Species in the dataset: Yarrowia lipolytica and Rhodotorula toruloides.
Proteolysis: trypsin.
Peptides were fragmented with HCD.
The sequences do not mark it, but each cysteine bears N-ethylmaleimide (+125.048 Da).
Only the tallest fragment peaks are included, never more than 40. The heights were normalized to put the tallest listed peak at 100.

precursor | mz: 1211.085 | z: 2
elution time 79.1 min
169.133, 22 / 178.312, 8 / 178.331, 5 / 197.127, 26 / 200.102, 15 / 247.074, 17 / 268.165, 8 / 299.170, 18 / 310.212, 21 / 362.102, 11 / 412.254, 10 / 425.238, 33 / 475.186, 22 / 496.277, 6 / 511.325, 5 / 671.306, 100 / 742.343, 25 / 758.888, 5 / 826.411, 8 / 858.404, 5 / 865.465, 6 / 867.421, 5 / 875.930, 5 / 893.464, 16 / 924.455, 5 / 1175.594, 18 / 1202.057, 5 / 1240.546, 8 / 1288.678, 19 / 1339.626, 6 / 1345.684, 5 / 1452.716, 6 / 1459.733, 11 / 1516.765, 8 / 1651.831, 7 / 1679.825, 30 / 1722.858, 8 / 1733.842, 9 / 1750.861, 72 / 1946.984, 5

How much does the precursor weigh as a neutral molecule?
Mass (neutral) 2420.155 Da, computed as (m/z − 1.00728) × 2.

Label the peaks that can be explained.
247.07 → y1
362.10 → y2
475.19 → y3
671.31 → y5
742.34 → y6
200.10 → b2
299.17 → b3
412.25 → b4
511.33 → b5
893.46 → b8
1175.59 → b11
1288.68 → b12
1345.68 → b13
1459.73 → b14
1516.77 → b15
758.89 → b15++
1679.83 → b16
1750.86 → b17
875.93 → b17++
924.46 → b18++
1946.98 → b19
1733.84 → b17-NH3
867.42 → b17-NH3++
865.47 → a8
1651.83 → a16
1722.86 → a17
169.13 → int. PV-CO
197.13 → int. PV
268.17 → int. APV
310.21 → int. PVL
425.24 → int. PVLD

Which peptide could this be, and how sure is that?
{"AQVIVMNHPGQIGNGYAPVLDC": "high"}